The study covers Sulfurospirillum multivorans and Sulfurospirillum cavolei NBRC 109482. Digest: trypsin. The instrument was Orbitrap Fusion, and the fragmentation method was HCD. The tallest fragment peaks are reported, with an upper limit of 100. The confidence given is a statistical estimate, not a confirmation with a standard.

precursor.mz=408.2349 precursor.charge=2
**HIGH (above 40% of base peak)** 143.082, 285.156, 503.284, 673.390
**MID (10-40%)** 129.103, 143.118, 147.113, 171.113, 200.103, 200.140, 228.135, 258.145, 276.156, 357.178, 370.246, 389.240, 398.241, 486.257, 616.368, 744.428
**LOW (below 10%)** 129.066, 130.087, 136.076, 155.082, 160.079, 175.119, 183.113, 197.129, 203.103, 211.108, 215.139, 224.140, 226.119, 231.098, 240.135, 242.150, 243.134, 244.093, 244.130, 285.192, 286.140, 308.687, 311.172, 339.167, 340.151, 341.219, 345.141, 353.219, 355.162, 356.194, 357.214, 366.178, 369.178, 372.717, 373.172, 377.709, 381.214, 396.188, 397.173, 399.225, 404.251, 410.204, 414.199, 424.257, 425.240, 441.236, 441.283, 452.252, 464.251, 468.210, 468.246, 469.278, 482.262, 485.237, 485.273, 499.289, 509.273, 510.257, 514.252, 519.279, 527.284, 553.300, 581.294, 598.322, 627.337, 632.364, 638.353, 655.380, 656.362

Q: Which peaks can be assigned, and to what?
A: 147.113 (y1); 276.156 (y2); 389.240 (y3); 503.284 (y4); 616.368 (y5); 308.687 (y5^2+); 673.390 (y6); 744.428 (y7); 372.717 (y7^2+); 143.082 (b2); 200.103 (b3); 129.103 (y1-H2O); 130.087 (y1-NH3); 258.145 (y2-H2O); 485.273 (y4-H2O); 486.257 (y4-NH3); 655.380 (y6-H2O); 656.362 (y6-NH3); 410.204 (b5-NH3); 129.066 (int. AG); 143.118 (int. GI-CO); 171.113 (int. GI); 200.140 (int. IN-CO); 215.139 (int. LE-CO); 228.135 (int. IN); 242.150 (int. AGI); 243.134 (int. LE); 285.156 (int. GIN); 339.167 (int. NLE-H2O); 341.219 (int. INL); 356.194 (int. AGIN); 357.178 (int. NLE); 398.241 (int. GINL)

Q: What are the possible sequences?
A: AAGINLEK
ID confidence: 0.99

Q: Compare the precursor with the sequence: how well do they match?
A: m/z calculated: 408.2347. Resulting error: +0.5 ppm.